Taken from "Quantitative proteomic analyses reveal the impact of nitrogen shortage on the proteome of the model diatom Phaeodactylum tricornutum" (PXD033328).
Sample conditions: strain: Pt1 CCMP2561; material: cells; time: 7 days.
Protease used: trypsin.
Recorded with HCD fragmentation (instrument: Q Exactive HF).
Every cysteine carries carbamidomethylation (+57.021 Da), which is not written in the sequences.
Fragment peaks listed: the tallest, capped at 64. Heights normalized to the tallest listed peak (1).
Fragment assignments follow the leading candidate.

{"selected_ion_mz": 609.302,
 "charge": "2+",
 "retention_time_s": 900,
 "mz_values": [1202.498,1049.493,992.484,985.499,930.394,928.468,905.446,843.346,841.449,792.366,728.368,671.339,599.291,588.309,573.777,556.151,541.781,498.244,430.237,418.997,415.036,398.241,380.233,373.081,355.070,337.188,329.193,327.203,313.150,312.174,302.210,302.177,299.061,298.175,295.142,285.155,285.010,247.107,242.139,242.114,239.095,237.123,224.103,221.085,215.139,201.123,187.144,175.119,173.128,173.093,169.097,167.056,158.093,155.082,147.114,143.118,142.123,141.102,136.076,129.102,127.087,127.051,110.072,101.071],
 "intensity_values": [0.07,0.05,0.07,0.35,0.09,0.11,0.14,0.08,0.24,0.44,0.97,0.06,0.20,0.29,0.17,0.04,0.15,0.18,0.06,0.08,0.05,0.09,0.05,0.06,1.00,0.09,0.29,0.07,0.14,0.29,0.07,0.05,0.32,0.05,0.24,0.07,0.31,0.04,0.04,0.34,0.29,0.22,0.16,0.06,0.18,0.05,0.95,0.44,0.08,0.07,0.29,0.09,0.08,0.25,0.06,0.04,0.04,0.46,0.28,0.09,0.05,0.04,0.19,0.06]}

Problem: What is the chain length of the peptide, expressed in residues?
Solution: The peptide is 13 residues long.

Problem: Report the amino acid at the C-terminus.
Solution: Arginine, R.

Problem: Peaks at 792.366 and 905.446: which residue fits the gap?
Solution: Gap of 113.080 observed, consistent with residue mass 113.084 for leucine or isoleucine (L/I).

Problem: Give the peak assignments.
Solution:
| m/z | ion |
|---|---|
| 728.368 | y8-CH4SO |
| 141.102 | a2 |
| 792.366 | y8 |
| 175.119 | y1 |
| 985.499 | y11-CH4SO |
| 242.114 | internal PGS |
| 588.309 | y6 |
| 329.193 | y3 |
| 169.097 | b2 |
| 841.449 | y9-CH4SO |
| 295.142 | b4-H2O |
| 573.777 | y12++ |
| 224.103 | internal PGS-H2O |
| 541.781 | y12-CH4SO++ |
| 905.446 | y9 |
| 313.150 | b4 |
| 158.093 | y1-NH3 |
| 992.484 | y10 |
| 285.155 | a4 |
| 430.237 | y4 |
| 1049.493 | y11 |

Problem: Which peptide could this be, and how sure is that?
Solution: APGSIGM[+15.9949]GTTPGR
Confidence: high

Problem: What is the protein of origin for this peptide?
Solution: Large ribosomal subunit protein uL3c (rpl3, A0T0H8), residues 142 to 154.